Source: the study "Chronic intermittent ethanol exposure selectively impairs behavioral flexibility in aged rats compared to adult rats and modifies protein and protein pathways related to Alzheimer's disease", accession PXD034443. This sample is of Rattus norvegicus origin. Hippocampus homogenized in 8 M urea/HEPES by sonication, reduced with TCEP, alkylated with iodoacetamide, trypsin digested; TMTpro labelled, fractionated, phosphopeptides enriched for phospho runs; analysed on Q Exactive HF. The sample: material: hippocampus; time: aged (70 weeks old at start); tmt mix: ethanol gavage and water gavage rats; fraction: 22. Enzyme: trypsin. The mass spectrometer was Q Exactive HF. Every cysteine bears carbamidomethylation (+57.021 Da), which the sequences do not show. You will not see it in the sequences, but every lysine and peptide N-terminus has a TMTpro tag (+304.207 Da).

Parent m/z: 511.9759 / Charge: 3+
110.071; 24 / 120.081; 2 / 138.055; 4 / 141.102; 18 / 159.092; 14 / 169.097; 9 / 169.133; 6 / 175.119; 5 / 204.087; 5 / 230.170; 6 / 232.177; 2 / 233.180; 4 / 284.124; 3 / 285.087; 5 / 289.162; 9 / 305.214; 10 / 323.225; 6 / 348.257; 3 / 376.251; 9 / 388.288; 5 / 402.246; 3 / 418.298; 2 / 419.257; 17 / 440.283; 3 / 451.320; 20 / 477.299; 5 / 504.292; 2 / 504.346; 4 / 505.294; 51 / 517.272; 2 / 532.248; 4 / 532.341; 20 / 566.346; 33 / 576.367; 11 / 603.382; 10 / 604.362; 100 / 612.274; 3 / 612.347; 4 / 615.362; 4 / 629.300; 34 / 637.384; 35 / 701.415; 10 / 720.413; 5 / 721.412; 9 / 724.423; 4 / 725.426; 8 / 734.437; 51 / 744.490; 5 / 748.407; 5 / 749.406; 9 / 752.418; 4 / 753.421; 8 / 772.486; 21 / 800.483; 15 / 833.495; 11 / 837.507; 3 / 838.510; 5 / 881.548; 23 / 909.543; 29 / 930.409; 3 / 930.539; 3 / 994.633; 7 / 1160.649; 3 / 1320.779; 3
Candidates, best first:
1) AEVPVPADK: 0.99
Formula: C57[13C]14H118N12[15N]4O20
Calculated monoisotopic mass: 1532.9059 Da
Precursor mass error: -0.0 ppm
Bond coverage: 8 of 8
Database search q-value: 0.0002
Source protein: Angel homolog 2 (Angel2, F1LT13)
Organism: Rattus norvegicus
Precursor neutral mass: 1532.906 Da
Order not shown by the fragments: none
What each peak is: b3 604.362; y4 734.437; b2 505.294; y3 637.384; y2 566.346; a5 772.486; y1 451.320; int PA-CO 141.102; b5 800.483; a3 576.367; whole tag 305.214; b4 701.415; b1 376.251; int PA 169.097; a2 477.299; a1 348.257; int PAD 284.124